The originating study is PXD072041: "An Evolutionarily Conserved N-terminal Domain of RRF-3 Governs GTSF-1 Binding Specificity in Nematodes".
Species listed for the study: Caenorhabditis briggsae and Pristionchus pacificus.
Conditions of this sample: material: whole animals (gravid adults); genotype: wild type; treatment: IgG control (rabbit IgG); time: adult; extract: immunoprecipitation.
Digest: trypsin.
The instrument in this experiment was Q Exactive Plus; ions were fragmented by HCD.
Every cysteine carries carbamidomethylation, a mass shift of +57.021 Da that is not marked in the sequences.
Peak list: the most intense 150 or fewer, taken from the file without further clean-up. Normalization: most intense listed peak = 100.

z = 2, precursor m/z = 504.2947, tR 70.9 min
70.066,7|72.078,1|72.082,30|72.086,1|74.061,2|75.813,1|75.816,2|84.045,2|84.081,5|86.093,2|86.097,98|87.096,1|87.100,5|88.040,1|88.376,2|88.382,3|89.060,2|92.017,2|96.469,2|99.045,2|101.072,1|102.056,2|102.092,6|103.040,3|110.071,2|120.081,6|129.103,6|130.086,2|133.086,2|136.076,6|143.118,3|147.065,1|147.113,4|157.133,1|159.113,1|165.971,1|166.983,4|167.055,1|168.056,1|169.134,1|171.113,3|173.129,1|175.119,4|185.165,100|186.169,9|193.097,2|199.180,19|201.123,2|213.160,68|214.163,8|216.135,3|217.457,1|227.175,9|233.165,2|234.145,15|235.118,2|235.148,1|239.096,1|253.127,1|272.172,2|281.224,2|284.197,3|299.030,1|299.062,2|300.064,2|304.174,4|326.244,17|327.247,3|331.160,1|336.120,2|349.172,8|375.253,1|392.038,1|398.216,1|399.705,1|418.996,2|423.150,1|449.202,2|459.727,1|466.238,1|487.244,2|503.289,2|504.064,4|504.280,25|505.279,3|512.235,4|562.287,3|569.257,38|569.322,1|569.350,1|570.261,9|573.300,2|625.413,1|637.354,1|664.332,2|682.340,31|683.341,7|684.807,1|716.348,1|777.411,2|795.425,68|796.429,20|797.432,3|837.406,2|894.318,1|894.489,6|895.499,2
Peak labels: 147.11 y1 +K, 234.15 y2 +S, 349.17 y3 +D, 512.24 y4 +Y, 569.26 y5 +G, 682.34 y6 +I, 795.43 y7 +L, 398.22 y7++, 894.49 y8 +V, 213.16 b2 +LV, 326.24 b3 +L, 129.10 y1-H2O, 130.09 y1-NH3, 216.14 y2-H2O, 331.16 y3-H2O, 664.33 y6-H2O, 777.41 y7-H2O, 185.17 a2, 143.12 internal IG-CO, 171.11 internal IG, 199.18 internal LI-CO, 227.18 internal LI, 284.20 internal LIG, 336.12 internal GYD, 423.15 internal GYDS, 449.20 internal IGYD, 72.08 immonium V, 84.08 immonium K-NH3, 86.10 immonium L/I, 88.04 immonium D, 136.08 immonium Y, 87.10 immonium L/I M+1, 186.17 a2 M+1, 214.16 b2 M+1, 235.15 y2 M+1, 327.25 b3 M+1, 570.26 y5 M+1, 683.34 y6 M+1, 796.43 y7 M+1, 797.43 y7 M+2, 895.50 y8 M+1
Peptide: LVLIGYDSK
Assignment confidence: firm
Modifications: none
Molecular formula: C47H78N10O14
Theoretical neutral mass: 1006.5699 Da
Mass error: +4.9 ppm
Share of listed intensity explained: 81%
Bonds covered: 8 of 8
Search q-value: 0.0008
From protein: C-type lectin (WBGene00305223, A0A8R1Z6E8)
Protein positions: 942-950
Taxon: Pristionchus pacificus
Precursor neutral mass: 1006.575 Da